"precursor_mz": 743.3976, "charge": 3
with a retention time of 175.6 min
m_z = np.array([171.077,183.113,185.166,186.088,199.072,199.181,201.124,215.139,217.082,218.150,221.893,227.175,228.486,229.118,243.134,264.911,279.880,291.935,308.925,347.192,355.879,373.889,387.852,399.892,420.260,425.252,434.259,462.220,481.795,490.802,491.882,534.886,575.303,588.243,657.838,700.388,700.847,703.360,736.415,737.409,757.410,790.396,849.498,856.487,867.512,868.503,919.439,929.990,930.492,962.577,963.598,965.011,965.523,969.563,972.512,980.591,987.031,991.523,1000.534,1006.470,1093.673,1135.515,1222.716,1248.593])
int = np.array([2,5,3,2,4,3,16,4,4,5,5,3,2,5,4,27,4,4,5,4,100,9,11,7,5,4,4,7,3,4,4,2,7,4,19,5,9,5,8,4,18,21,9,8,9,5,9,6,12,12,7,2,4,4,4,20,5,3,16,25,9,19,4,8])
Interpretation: EVAGLRQLLLESQ(+0.98)SQLDEAK
Certainty: 0.99
Could also be: -
Monoisotopic mass: 2227.1696 Da
Backbone bonds with an ion: 14 of 19
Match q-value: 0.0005
Organism: Mus musculus
Residues the ladder does not order: G4-L8, A19-K20
Fragment assignments:
- 1006.470: y(9)
- 790.396: y(7)
- 980.591: b(9)
- 1135.515: y(10)
- 1000.534: y(18)++
- 201.124: a(2)
- 962.577: b(9)-H2O
- 849.498: b(8)-H2O
- 1093.673: b(10)
- 919.439: y(8)
- 867.512: b(8)
- 1248.593: y(11)
- 736.415: b(7)-H2O
- 575.303: y(5)
- 462.220: y(4)
- 703.360: y(6)
- 700.388: y(19)+++
- 229.118: b(2)
- 218.150: y(2)
- 1222.716: b(11)
- 243.134: internal LE
- 347.192: y(3)
- 425.252: b(8)-H2O++
- 434.259: b(8)++
- 199.072: internal ES-H2O
- 215.139: internal LE-CO
- 490.802: b(9)++
- 217.082: internal ES
- 481.795: b(9)-H2O++
- 991.523: y(18)-H2O++
- 199.181: internal LL-CO
- 227.175: internal LL
- 965.011: y(17)++

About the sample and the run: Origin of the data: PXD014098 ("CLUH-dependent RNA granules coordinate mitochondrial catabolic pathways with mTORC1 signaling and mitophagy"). Sample: Mus musculus. Proteins extracted in 4% SDS, acetone precipitated, reduced/alkylated, LysC/trypsin digested, SDB-RPS StageTip desalted; Easy nLC 1000 with 50 cm C18 column, 240 min gradient, Q Exactive Plus DDA top10 HCD; MaxQuant LFQ. Sample details: material: primary hepatocytes; genotype: liver-specific Cluh knockout. The digest was prepared with trypsin. The experiment used HCD for fragmentation.